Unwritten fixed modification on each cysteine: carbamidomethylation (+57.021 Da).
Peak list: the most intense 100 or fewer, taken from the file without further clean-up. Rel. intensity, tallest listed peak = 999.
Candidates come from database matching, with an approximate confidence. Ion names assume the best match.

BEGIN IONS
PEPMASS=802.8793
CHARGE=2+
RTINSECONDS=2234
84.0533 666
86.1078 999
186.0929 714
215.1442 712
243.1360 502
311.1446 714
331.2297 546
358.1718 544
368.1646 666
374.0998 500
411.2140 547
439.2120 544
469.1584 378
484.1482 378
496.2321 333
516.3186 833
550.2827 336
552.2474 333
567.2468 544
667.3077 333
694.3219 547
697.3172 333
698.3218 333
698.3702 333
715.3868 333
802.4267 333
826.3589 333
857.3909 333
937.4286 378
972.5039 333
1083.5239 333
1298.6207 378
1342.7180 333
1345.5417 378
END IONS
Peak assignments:
516.3186,y5
215.1442,a2
331.2297,y3
358.1718,b3
243.1360,b2
1298.6207,y12-CH4SO
1345.5417,b12
698.3702,y7-NH3
715.3868,y7
826.3589,b7-CH4SO
972.5039,y9
1083.5239,y10-NH3
Best candidate: LEDM[+15.9949]QEQAQANALK
Confidence in the match: high
Close rivals: none
Modifications: oxidation on M4 | Error: -4.4 ppm | Matched intensity: 34% | Bond coverage: 7 of 13 | Neutral mass: 1603.744 Da

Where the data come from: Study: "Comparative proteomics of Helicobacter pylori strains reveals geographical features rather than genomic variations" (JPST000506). Sample details: organism: Helicobacter pylori. Digestion was done with trypsin.